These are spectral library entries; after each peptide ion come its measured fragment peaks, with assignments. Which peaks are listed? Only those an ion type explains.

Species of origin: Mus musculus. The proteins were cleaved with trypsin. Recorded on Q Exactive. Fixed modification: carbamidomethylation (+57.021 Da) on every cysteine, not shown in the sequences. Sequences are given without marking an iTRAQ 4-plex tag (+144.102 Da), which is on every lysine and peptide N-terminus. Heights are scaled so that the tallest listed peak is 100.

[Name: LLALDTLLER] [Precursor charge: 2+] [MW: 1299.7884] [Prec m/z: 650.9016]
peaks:
m/z=1043.610 rel=100 ion=y9
m/z=631.377 rel=94 ion=y5
m/z=175.119 rel=77 ion=y1
m/z=930.526 rel=69 ion=y8
m/z=145.108 rel=59 ion=cleaved tag
m/z=442.315 rel=43 ion=b3
m/z=859.489 rel=41 ion=y7
m/z=258.193 rel=38 ion=b1
m/z=746.405 rel=32 ion=y6
m/z=371.277 rel=22 ion=b2
m/z=230.198 rel=22 ion=a1
m/z=670.425 rel=22 ion=b5
m/z=287.136 rel=14 ion=y2-NH3
m/z=753.464 rel=14 ion=b6-H2O
m/z=771.474 rel=13 ion=b6
m/z=158.092 rel=10 ion=y1-NH3
m/z=400.219 rel=9 ion=y3-NH3
m/z=215.139 rel=9 ion=int TL
m/z=304.161 rel=8 ion=y2
m/z=330.165 rel=8 ion=int LDT
m/z=530.330 rel=8 ion=y4
m/z=555.398 rel=7 ion=b4
m/z=417.245 rel=7 ion=y3
m/z=414.320 rel=7 ion=a3
m/z=312.155 rel=7 ion=int LDT-H2O
m/z=443.249 rel=6 ion=int LDTL
m/z=227.175 rel=6 ion=int LL
m/z=243.134 rel=6 ion=int LE
m/z=401.203 rel=5 ion=int ALDT
m/z=884.559 rel=5 ion=b7
m/z=197.128 rel=5 ion=int TL-H2O
m/z=866.547 rel=5 ion=b7-H2O
END
ID confidence: near certain

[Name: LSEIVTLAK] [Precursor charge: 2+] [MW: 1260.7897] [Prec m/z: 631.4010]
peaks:
m/z=474.268 rel=100 ion=b3
m/z=362.252 rel=73 ion=y2
m/z=291.215 rel=73 ion=y1
m/z=576.384 rel=67 ion=y4
m/z=587.352 rel=53 ion=b4
m/z=675.452 rel=53 ion=y5
m/z=145.108 rel=47 ion=cleaved tag
m/z=475.336 rel=39 ion=y3
m/z=1004.611 rel=29 ion=y8
m/z=258.193 rel=25 ion=b1
m/z=686.421 rel=20 ion=b5
m/z=769.459 rel=19 ion=b6-H2O
m/z=788.538 rel=19 ion=y6
m/z=446.273 rel=17 ion=a3
m/z=230.198 rel=16 ion=a1
m/z=330.166 rel=14 ion=int SEI
m/z=559.357 rel=14 ion=y4-NH3
m/z=456.258 rel=10 ion=b3-H2O
m/z=345.225 rel=8 ion=b2
m/z=917.579 rel=8 ion=y7
m/z=296.197 rel=7 ion=int IVT-H2O
m/z=622.397 rel=7 ion=precursor-H2O 2+
m/z=787.469 rel=7 ion=b6
m/z=217.082 rel=6 ion=int SE
m/z=443.250 rel=5 ion=int EIVT
m/z=312.155 rel=4 ion=int SEI-H2O
m/z=882.542 rel=4 ion=b7-H2O
m/z=986.602 rel=4 ion=y8-H2O
m/z=314.207 rel=4 ion=int IVT
m/z=657.442 rel=4 ion=y5-H2O
m/z=429.234 rel=4 ion=int SEIV
m/z=201.123 rel=4 ion=int VT
m/z=215.139 rel=3 ion=int TL
m/z=558.374 rel=3 ion=y4-H2O
m/z=327.215 rel=3 ion=b2-H2O
m/z=899.570 rel=3 ion=y7-H2O
m/z=183.113 rel=2 ion=int VT-H2O
m/z=213.160 rel=2 ion=int IV
m/z=569.342 rel=2 ion=b4-H2O
END
ID confidence: near certain